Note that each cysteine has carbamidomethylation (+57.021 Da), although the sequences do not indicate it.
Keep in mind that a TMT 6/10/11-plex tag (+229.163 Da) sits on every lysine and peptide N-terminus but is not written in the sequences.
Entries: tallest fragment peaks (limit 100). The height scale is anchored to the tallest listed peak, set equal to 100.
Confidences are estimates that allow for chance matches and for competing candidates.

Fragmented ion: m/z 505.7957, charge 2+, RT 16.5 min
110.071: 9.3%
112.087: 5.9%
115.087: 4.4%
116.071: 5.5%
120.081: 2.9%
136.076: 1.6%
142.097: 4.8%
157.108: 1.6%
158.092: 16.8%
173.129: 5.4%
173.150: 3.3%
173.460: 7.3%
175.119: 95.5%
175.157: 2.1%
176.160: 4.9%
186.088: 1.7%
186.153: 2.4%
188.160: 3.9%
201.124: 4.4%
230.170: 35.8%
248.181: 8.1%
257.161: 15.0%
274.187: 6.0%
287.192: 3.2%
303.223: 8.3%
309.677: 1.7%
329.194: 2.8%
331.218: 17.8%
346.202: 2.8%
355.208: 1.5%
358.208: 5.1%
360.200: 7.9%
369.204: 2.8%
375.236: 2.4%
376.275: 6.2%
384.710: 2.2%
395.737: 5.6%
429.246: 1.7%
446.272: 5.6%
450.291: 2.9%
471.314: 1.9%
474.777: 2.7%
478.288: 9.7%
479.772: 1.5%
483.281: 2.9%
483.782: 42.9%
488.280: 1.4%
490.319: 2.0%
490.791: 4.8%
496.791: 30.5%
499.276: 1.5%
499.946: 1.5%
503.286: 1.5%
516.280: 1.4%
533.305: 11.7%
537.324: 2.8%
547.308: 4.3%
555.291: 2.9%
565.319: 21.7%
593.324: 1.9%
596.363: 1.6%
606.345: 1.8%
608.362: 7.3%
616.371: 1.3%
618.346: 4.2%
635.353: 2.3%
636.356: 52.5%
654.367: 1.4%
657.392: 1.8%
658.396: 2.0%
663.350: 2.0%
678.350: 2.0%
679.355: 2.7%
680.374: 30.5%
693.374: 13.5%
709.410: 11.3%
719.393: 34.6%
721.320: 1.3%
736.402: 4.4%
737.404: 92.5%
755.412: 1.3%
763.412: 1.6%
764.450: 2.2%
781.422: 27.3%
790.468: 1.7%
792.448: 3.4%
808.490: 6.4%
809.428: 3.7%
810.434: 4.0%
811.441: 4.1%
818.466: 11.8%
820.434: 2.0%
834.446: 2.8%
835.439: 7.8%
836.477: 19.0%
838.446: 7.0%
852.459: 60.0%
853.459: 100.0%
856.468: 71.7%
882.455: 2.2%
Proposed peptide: TFSATVR - confident
PTMs: only the fixed ones
Formula: C42[13C]4H76N11[15N]O13
Theoretical neutral mass: 1009.5759 Da
Bonds covered: 6 of 6
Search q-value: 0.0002
Species: Homo sapiens
Precursor neutral mass: 1009.577 Da
Order taken from the database: none
Fragment matches: R-17 immonium 112.087; F immonium 120.081; y1-18 157.108; y1-17 158.092; int(TV-28) 173.129; y1 175.119; int(TV) 201.124; intact tag 230.170; y2-17 257.161; y2 274.187; a1 303.223; b1 331.218; y3-17 358.208; y3 375.236; y4-17 429.246; y4 446.272; a2 450.291; b2 478.288; p-18^2 496.791; y5-17 516.280; y5 533.305; a3 537.324; b3-18 547.308; b3 565.319; a4 608.362; b4-18 618.346; b4 636.356; y6-17 663.350; y6 680.374; a5 709.410; b5-18 719.393; b5 737.404; b6-18 818.466; b6 836.477

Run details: The biological source of the sample is Homo sapiens. Digest: trypsin. For these measurements the instrument was Orbitrap Fusion and fragmentation was done by HCD.